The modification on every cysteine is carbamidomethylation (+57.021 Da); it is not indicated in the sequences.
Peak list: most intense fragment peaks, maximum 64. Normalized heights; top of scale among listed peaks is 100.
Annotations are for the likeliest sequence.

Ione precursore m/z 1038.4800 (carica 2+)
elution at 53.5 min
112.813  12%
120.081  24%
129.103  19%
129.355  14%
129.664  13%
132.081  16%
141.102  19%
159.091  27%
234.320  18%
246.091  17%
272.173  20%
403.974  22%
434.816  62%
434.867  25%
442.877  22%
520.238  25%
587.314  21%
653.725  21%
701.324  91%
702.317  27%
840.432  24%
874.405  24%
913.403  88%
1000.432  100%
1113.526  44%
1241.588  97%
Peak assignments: 701.324 [y5], 913.403 [y7], 1000.432 [y8], 1113.526 [y9], 1241.588 [y11], 874.405 [b7-NH3], 272.173 [a2], 120.081 [Imm-F], 159.091 [Imm-W]
Peptide candidates:
#1 LWSNFWGALSPDEYYAR as its M+1 isotope, tentative, 45%
#2 LWSN(+0.98)FWGALSPDEYYAR, tentative, 45%
Measured neutral mass: 2074.945 Da (M+1 peak)

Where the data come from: The sample comes from Homo sapiens. Proteins were cut into peptides with trypsin. Precursors were fragmented using HCD.